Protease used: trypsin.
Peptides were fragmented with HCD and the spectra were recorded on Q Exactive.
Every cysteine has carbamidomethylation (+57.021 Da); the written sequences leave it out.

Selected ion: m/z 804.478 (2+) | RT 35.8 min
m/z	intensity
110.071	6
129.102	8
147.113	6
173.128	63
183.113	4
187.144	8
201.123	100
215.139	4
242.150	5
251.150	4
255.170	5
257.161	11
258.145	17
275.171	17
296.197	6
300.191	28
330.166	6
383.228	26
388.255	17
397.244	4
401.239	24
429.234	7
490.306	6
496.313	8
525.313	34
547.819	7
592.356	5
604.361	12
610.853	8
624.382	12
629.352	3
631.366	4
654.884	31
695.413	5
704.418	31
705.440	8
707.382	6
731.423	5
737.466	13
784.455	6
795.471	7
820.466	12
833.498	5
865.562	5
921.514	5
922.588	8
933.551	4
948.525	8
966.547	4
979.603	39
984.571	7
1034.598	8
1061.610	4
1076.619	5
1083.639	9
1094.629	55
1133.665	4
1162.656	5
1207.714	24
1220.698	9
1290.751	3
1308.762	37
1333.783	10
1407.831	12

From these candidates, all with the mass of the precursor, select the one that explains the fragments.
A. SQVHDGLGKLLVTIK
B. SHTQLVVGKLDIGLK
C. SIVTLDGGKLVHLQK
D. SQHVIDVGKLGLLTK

C fits best.

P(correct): 0.99
Peak labels: 147.113 y1, 275.171 y2, 388.255 y3, 525.313 y4, 624.382 y5, 737.466 y6, 865.562 y7, 922.588 y8, 979.603 y9, 490.306 y9++, 1094.629 y10, 547.819 y10++, 1207.714 y11, 604.361 y11++, 1308.762 y12, 654.884 y12++, 1407.831 y13, 704.418 y13++, 201.123 b2, 300.191 b3, 401.239 b4, 629.352 b6, 984.571 b10, 1083.639 b11, 1220.698 b12, 610.853 b12++, 1333.783 b13, 731.423 b14++, 129.102 y1-H2O, 257.161 y2-H2O, 258.145 y2-NH3, 1076.619 y10-H2O, 1290.751 y12-H2O, 695.413 y13-H2O++, 183.113 b2-H2O, 383.228 b4-H2O, 496.313 b5-H2O, 173.128 a2, 795.471 parent-H2O++, 187.144 int. TL-CO, 215.139 int. TL, 242.150 int. LQ, 251.150 int. HL, 330.166 int. TLD, 429.234 int. VTLD, 110.071 Imm-H